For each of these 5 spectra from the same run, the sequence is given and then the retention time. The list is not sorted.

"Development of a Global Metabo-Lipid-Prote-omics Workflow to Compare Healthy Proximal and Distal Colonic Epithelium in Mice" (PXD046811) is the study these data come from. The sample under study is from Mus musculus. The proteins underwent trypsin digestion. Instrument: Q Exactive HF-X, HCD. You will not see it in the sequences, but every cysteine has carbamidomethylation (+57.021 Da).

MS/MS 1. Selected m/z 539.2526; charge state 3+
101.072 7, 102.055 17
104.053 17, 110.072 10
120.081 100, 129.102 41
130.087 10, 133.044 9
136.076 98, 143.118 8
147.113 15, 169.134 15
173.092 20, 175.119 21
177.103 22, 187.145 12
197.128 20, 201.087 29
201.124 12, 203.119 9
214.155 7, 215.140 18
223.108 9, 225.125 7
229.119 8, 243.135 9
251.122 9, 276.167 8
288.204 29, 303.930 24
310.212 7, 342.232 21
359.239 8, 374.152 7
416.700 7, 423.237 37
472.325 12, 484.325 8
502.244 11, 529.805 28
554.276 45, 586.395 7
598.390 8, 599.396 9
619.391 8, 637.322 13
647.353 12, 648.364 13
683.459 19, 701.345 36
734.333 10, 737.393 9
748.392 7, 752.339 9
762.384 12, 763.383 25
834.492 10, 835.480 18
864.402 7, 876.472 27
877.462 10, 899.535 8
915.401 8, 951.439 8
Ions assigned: 120.081: immonium F; 136.076: immonium Y; 554.276: y4; 423.237: y3; 701.345: y5; 177.103: b3-H2O 2+; 175.119: y1; 104.053: immonium M; 502.244: b4; 734.333: b6-H2O; 752.339: b6; 915.401: b7; 951.439: y7; 276.167: y2; 864.402: y6; 101.072: immonium Q; 374.152: internal-NQM
Ranking:
#1 KNQMYSYFMFTR (confident)
Eluted at 83.3 min

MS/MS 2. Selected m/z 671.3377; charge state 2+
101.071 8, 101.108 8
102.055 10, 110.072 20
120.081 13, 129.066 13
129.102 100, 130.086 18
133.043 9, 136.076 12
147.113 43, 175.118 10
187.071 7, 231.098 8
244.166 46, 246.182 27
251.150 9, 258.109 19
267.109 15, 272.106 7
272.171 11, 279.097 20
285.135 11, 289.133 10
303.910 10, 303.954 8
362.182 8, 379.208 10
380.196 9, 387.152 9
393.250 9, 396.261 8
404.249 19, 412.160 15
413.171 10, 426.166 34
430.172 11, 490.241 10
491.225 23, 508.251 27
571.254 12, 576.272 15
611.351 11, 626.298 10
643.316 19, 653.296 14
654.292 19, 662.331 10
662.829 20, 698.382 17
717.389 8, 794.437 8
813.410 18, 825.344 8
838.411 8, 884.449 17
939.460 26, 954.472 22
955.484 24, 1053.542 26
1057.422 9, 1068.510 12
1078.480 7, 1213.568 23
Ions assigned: 129.102: y1-H2O; 147.113: y1; 246.182: y2; 1053.542: y9; 955.484: y8 iso1; 1213.568: y10; 954.472: y8; 662.829: parent-NH3 2+; 404.249: y4; 130.086: y1-NH3; 136.076: immonium Y; 413.171: b6 2+; 662.331: parent-H2O 2+; 289.133: b2; 133.043: immonium C(cam); 101.108: a1; 825.344: b6; 794.437: y7; 1078.480: b9-H2O; 272.106: b2-NH3
Ranking:
#1 KCVCNYLGTVK (confident)
Eluted at 48.2 min

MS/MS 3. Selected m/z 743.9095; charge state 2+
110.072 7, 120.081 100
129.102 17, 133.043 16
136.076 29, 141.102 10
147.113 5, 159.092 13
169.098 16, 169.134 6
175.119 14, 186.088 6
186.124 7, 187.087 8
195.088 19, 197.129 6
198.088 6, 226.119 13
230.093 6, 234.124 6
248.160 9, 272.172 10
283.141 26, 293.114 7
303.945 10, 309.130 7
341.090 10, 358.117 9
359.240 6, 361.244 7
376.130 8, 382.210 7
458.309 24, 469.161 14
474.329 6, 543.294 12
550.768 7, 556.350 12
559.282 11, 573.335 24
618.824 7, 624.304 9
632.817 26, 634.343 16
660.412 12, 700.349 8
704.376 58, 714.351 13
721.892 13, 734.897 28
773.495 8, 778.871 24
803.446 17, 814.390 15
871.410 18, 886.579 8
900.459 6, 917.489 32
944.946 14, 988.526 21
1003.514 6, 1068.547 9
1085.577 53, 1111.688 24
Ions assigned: 734.897: parent-H2O 2+; 1111.688: y9; 129.102: y1-H2O; 133.043: immonium C(cam); 159.092: immonium W; 660.412: y5; 556.350: y9 2+; 358.117: b3-H2O; 248.160: y2; 376.130: b3; 773.495: y6; 886.579: y7; 361.244: y3; 474.329: y4; 198.088: b2-H2O; 147.113: y1
Ranking:
#1 QSCPQLLWLLTK (confident)
Further peaks fit a co-eluting peptide: GHNCPKPVLNFYEANFPANVMDVIAR [z=4] - 175.119: y1; 195.088: b2; 309.130: b3; 359.240: y3; 458.309: y4; 469.161: b4; 573.335: y5; 704.376: y6; 803.446: y7; 917.489: y8; 988.526: y9; 1003.514: b9; 1085.577: y10
Eluted at 106.1 min

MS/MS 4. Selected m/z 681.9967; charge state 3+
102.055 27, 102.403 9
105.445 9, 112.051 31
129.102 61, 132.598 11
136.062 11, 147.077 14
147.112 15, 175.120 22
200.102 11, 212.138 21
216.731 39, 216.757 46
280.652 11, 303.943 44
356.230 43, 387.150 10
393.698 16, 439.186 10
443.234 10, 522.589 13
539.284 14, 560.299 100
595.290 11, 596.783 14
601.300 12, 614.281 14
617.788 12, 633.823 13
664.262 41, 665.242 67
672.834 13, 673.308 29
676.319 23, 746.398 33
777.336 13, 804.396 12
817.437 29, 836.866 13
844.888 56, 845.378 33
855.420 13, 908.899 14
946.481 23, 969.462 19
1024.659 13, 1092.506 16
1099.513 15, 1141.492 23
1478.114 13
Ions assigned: 560.299: y4; 844.888: y15 2+; 356.230: b3; 746.398: y6; 817.437: y7; 102.055: immonium E; 676.319: parent-NH3 3+; 946.481: y8; 175.120: y1; 969.462: b9; 614.281: b11 2+; 908.899: y16 2+; 855.420: b8; 595.290: y10 2+; 280.652: y4 2+
Ranking:
#1 KVQPTGDENEEASVPCKR (confident)
Eluted at 31.4 min

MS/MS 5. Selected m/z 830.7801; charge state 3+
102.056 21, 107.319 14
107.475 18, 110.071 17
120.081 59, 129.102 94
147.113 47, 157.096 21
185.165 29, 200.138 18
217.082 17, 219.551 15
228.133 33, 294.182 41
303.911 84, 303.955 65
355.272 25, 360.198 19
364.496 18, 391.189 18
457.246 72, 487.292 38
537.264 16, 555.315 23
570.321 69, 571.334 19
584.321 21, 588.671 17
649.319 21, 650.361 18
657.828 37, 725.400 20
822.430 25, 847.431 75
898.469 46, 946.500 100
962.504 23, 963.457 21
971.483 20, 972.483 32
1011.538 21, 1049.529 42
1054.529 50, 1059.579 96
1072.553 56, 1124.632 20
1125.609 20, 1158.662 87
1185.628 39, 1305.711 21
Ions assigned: 946.500: y7; 1059.579: y8; 129.102: y1-H2O; 1158.662: y9; 847.431: y6; 457.246: y3; 570.321: y4; 120.081: immonium F; 1072.553: b10; 1054.529: b10-H2O; 147.113: y1; 294.182: y2; 1185.628: b11; 657.828: b12-H2O 2+; 355.272: b3; 1305.711: y10; 102.056: immonium E; 584.321: b11-H2O 2+; 571.334: b5; 360.198: internal-LM(ox)V; 217.082: internal-SE
Ranking:
#1 KLISELDDGTLM(ox)VLVNYIYFK (confident)
Eluted at 122.5 min